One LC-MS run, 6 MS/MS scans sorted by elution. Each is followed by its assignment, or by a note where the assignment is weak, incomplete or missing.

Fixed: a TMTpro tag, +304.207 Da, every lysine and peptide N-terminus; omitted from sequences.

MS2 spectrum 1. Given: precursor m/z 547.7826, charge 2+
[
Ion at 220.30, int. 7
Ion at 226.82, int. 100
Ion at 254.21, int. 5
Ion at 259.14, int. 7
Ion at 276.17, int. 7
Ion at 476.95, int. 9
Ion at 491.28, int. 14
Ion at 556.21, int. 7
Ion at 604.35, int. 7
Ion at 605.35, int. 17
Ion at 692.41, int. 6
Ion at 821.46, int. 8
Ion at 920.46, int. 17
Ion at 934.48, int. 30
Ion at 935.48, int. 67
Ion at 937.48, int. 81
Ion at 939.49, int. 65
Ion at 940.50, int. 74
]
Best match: no peptide assigned
Observed mass: 1093.551 Da

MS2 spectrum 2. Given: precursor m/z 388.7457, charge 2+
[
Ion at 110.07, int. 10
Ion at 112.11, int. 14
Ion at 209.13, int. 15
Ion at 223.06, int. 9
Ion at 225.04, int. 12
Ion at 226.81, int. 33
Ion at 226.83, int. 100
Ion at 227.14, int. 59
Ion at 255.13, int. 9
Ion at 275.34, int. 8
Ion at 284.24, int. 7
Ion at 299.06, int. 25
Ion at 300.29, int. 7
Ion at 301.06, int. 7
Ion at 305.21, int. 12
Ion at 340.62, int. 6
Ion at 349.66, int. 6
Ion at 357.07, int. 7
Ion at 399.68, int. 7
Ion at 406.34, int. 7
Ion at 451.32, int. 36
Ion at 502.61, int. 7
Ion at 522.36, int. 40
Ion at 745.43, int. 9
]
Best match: none found
Observed mass: 775.477 Da

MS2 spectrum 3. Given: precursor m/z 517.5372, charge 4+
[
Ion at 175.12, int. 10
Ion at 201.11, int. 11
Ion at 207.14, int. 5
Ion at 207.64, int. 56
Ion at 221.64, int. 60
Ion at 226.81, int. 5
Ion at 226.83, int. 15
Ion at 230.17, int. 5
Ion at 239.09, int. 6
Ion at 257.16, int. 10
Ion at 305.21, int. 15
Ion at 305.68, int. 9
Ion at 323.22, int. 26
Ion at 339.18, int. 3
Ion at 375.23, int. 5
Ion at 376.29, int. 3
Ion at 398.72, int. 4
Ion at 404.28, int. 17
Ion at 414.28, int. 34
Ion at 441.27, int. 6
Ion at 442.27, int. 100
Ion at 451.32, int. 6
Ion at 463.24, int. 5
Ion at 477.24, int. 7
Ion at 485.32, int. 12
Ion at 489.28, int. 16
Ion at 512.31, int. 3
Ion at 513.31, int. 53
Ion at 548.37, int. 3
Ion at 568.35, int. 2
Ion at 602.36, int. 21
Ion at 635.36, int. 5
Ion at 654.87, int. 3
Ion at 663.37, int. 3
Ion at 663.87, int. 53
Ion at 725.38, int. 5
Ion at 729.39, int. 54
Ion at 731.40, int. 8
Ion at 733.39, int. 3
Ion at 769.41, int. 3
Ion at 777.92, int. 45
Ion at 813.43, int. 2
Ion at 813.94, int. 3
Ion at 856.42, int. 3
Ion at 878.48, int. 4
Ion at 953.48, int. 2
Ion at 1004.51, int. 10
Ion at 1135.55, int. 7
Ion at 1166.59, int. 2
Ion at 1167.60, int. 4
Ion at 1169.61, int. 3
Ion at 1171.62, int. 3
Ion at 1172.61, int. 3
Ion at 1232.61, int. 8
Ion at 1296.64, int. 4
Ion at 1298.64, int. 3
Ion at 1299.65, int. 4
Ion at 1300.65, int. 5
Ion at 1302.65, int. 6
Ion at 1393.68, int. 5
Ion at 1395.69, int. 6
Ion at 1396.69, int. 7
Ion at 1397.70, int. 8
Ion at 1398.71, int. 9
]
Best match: not identified
Observed mass: 2066.120 Da

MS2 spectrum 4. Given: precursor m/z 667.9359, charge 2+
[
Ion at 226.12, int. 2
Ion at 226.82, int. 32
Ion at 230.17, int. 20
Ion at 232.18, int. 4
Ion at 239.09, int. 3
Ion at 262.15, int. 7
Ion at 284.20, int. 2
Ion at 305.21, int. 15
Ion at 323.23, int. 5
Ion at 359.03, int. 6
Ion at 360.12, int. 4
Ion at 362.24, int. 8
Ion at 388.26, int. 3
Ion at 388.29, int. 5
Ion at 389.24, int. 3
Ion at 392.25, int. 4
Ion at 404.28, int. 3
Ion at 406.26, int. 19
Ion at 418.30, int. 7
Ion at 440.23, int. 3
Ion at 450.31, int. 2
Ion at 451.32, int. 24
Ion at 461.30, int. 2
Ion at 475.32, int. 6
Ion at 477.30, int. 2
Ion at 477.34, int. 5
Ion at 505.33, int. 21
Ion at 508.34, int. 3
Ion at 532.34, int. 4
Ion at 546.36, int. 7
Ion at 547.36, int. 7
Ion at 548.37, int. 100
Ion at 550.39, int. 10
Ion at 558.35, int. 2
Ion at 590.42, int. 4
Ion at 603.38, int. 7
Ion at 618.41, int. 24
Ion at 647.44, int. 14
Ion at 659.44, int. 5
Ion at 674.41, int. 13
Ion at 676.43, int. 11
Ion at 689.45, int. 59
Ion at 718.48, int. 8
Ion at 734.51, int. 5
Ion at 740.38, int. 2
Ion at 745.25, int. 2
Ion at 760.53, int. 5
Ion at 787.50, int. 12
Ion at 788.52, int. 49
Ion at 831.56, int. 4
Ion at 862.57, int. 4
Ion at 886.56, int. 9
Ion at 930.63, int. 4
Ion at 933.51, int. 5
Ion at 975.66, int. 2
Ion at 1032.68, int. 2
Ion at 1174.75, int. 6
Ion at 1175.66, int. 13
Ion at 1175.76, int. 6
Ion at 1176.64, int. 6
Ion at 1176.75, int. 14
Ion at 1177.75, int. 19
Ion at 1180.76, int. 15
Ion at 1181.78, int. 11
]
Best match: GLALAGPK
Confidence: 65%
Next best: none of these (prob. 35%)
Observed mass: 1333.857 Da
Fragment annotation: 226.12: int. AGP | 305.21: whole tag | 362.24: b1 | 451.32: y1 | 475.32: b2 | 546.36: b3 | 548.37: y2 | 659.44: b4 | 676.43: y4 | 787.50: b6

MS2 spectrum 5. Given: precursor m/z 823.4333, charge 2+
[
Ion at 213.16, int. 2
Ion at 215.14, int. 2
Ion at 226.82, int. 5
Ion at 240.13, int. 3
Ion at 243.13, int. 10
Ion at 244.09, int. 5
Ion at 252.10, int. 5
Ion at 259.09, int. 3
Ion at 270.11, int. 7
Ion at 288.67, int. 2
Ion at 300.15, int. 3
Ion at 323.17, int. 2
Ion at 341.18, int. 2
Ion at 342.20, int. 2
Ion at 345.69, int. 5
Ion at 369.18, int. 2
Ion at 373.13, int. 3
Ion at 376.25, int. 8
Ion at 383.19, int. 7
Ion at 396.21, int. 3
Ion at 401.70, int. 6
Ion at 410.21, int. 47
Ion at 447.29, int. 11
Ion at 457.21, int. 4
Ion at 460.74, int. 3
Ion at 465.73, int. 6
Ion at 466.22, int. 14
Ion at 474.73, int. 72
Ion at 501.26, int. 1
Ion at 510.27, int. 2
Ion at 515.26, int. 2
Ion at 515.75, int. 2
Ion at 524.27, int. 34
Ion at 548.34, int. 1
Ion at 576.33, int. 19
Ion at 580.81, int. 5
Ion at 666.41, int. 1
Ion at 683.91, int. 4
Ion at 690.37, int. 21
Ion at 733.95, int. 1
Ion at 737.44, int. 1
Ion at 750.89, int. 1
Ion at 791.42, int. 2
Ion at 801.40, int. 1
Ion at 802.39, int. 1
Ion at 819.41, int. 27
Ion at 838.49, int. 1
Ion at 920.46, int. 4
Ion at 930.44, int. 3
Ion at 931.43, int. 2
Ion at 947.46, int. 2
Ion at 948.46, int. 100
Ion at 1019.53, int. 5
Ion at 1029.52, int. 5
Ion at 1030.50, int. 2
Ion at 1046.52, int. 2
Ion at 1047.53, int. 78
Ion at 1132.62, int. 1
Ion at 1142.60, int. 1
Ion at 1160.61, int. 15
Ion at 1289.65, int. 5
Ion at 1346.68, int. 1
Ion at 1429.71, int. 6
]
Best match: no confident match
Observed mass: 1644.852 Da

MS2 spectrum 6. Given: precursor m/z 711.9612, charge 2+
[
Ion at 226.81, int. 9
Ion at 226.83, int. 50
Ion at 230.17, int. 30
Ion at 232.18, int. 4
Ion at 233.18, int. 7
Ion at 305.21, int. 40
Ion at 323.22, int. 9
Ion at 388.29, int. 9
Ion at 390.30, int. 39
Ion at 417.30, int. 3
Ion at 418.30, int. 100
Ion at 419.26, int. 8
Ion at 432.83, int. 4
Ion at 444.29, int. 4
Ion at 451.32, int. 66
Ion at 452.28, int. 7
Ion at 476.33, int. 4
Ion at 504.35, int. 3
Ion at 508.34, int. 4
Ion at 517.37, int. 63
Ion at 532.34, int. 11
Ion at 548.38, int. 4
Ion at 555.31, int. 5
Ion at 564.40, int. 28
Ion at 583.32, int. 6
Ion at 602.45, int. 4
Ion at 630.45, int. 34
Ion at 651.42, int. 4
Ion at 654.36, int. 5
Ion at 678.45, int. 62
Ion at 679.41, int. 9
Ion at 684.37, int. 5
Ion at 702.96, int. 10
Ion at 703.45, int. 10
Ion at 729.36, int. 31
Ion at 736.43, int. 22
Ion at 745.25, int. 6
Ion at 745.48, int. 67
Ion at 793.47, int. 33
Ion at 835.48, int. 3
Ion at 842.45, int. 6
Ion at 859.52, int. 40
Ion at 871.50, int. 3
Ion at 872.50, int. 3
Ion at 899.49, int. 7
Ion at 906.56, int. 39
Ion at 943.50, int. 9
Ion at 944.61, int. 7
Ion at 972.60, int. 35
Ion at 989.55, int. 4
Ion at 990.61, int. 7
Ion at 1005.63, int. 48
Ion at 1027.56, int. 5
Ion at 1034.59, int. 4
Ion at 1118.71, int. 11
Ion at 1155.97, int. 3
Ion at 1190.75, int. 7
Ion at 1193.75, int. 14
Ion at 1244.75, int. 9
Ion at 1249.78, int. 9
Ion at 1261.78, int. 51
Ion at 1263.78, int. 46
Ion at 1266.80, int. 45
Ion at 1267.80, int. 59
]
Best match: IVLDNLK
Confidence: 80%
Next best: LVLDNLK (prob. 10%)
Observed mass: 1421.908 Da
Fragment annotation for the leading candidate: 305.21: whole tag | 390.30: a1 | 418.30: b1 | 451.32: y1 | 517.37: b2 | 564.40: y2 | 602.45: a3 | 630.45: b3 | 678.45: y3 | 702.96: precursor-H2O++ | 703.45: precursor-NH3++ | 745.48: b4 | 793.47: y4 | 859.52: b5 | 906.56: y5 | 944.61: a6 | 972.60: b6 | 1005.63: y6

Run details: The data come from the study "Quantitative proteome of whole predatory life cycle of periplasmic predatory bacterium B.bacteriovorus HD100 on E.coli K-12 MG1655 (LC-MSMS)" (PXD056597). The origin of the sample is Bdellovibrio bacteriovorus HD100. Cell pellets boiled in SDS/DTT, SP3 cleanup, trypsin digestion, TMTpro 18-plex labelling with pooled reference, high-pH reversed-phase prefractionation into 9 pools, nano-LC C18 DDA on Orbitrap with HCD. Sample conditions: strain: HD100 and K-12 MG1655; material: cell pellet; genotype: wild type; medium: Ca/HEPES buffer. Proteolytic enzyme: trypsin. MS/MS acquired on Orbitrap Fusion Lumos.